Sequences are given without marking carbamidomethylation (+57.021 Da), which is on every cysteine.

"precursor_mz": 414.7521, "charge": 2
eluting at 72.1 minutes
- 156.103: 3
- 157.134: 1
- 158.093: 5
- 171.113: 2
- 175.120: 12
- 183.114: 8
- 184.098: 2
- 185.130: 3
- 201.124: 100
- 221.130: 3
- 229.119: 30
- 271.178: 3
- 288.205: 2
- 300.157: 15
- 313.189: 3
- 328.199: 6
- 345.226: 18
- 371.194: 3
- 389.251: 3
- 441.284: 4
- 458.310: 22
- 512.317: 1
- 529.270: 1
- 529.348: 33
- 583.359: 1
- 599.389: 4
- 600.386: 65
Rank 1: DLAAIGLR [99%]
Modifications: none
Chemical formula: C36H65N11O11
Mass error: +3.8 ppm
Share of listed intensity explained: 93%
Cleavages seen: 6 of 7
Protein: Solute-binding protein family 5 domain-containing protein (THAPSDRAFT_bd938, B8LEL7)
Residues: 59-66
Precursor neutral mass: 827.490 Da
Order taken from the database: D1-L2
Fragment matches: 175.120 (y1) | 288.205 (y2) | 345.226 (y3) | 458.310 (y4) | 529.348 (y5) | 600.386 (y6) | 229.119 (b2) | 300.157 (b3) | 371.194 (b4) | 158.093 (y1-17) | 271.178 (y2-17) | 328.199 (y3-17) | 441.284 (y4-17) | 512.317 (y5-17) | 583.359 (y6-17) | 201.124 (a2) | 157.134 (internal LA-28) | 171.113 (internal IG) | 185.130 (internal LA) | 313.189 (internal AAIG)

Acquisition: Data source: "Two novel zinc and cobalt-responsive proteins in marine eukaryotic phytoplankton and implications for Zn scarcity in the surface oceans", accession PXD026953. Experimental condition: organism: Thalassiosira pseudonana; strain: CCMP1335; material: whole cells; treatment: cobalt added (no zinc); time: log phase; medium: EDTA-buffered trace metal seawater medium. Enzyme used for proteolysis: trypsin. Instrument of acquisition: Q Exactive.